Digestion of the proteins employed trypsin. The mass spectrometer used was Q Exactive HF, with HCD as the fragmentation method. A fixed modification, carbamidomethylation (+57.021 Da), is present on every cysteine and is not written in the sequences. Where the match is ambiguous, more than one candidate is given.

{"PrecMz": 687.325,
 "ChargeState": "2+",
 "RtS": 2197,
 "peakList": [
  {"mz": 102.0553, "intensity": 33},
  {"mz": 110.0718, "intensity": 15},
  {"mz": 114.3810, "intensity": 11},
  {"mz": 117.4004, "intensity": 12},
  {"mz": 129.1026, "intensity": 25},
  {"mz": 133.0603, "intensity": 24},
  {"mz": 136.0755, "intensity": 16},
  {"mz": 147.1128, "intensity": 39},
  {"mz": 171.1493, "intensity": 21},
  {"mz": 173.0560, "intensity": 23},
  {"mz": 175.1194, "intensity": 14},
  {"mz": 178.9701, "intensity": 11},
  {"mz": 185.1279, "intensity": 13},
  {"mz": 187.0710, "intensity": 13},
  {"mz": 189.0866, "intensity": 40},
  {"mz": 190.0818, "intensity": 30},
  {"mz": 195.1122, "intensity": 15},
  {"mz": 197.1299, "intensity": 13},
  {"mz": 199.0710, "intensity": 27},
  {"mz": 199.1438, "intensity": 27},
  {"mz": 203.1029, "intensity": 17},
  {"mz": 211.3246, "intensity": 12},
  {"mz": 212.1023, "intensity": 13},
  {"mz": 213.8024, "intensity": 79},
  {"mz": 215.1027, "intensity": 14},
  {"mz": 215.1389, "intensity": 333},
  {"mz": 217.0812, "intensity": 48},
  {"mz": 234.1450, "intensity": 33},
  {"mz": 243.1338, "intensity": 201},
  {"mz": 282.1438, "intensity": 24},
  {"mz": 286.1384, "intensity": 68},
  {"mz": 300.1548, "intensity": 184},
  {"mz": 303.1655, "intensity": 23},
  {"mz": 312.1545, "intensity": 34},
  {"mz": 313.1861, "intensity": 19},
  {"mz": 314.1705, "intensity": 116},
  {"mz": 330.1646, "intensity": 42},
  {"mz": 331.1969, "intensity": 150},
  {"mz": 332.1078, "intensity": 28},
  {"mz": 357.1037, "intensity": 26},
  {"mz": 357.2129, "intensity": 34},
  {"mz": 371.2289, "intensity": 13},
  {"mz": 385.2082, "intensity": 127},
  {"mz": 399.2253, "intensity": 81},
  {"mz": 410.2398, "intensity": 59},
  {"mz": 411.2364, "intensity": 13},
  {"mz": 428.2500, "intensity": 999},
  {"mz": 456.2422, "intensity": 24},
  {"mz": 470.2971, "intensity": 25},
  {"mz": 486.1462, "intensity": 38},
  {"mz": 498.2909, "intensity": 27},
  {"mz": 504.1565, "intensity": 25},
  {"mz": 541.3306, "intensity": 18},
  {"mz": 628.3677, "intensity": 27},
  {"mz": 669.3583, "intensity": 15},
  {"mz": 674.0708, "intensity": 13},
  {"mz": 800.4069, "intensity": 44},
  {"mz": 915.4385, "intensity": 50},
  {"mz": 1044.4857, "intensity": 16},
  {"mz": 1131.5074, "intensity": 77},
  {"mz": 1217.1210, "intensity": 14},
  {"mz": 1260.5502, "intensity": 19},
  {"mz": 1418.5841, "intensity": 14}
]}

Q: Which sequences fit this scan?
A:
1. LESEDGDSIPPSK: firm, 99%

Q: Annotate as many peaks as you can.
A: 102.0553: imm(E) | 129.1026: y1-H2O | 147.1128: y1 | 173.0560: int(DG) | 189.0866: int(ES-CO) | 195.1122: int(PP) | 199.0710: int(ES-H2O) | 215.1389: a2 | 217.0812: int(ES) | 234.1450: y2 | 243.1338: b2 | 282.1438: int(PPS) | 312.1545: b3-H2O | 313.1861: y3-H2O | 314.1705: y3-NH3 | 330.1646: b3 | 331.1969: y3 | 332.1078: int(SED) | 410.2398: y4-H2O | 428.2500: y4 | 541.3306: y5 | 628.3677: y6 | 800.4069: y8 | 915.4385: y9 | 1044.4857: y10 | 1131.5074: y11 | 1260.5502: y12

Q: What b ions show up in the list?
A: b2 and b3.

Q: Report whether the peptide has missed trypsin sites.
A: None were missed.

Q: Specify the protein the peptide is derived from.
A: Phosducin (Pdc, Q9QW08, Mus musculus), residues 34 to 46.

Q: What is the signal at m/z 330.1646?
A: The ion observed at m/z 330.1646 is b3. It represents the first 3 residues (LES), charge 1+.